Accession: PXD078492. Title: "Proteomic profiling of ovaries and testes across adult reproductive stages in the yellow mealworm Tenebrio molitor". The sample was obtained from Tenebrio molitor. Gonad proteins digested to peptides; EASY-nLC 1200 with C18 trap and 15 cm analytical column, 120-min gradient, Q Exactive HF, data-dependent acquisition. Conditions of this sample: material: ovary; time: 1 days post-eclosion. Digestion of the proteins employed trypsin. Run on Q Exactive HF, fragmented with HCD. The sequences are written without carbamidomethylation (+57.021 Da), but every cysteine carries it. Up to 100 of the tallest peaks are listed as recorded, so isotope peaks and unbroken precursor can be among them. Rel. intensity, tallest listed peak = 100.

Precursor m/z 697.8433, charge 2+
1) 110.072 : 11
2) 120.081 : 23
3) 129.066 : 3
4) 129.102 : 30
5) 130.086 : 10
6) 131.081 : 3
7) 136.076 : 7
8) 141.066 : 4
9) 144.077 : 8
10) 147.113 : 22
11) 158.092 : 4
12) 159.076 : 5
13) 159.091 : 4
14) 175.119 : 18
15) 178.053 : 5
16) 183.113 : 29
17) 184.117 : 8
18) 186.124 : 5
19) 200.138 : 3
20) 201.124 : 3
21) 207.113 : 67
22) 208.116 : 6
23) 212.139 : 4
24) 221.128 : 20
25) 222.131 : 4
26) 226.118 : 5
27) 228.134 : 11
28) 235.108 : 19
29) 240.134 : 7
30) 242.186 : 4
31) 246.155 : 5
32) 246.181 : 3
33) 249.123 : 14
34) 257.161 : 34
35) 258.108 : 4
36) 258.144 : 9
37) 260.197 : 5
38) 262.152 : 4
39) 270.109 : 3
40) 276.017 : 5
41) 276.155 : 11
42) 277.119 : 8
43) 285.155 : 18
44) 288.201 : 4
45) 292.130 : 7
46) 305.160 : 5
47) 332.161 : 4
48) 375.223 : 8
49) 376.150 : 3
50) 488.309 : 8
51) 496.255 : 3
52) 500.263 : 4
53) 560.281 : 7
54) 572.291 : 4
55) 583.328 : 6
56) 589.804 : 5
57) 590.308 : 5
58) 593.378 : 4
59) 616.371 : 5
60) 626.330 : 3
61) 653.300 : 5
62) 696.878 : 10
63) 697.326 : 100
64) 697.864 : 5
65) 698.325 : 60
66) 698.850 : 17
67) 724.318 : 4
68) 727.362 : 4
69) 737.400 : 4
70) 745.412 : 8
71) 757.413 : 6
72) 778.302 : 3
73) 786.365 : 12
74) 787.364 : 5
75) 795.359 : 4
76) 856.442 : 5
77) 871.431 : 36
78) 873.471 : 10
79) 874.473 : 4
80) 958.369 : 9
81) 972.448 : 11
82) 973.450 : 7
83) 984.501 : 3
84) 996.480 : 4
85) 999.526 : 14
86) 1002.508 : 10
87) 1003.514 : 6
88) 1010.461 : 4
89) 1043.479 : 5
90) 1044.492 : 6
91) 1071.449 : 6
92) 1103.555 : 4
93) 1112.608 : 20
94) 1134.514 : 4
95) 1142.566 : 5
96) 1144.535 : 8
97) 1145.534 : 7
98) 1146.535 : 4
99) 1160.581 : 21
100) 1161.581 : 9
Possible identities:
- SFGTEQEQLVEK	0.99
Modified residues: none; Chemical formula: C60H95N15O23; Explained intensity: 30%; Protein match: Calponin-homology (CH) domain-containing protein (GEV33_013852, A0A8J6L707); Species: Tenebrio molitor; Measured neutral mass: 1393.672 Da; Order not shown by the fragments: S1-F2
Explained peaks:
y1 147.113
y2 276.155
y3 375.223
y4 488.309
y5 616.371
y6 745.412
y7 873.471
y8 1002.508
y9 1103.555
y10 1160.581
b2 235.108
b3 292.130
y1-H2O 129.102
y1-NH3 130.086
y2-H2O 258.144
y7-NH3 856.442
y8-H2O 984.501
y10-H2O 1142.566
a2 207.113
imm. F 120.081
a2+i 208.116
y7+i 874.473
y8+i 1003.514
y10+i 1161.581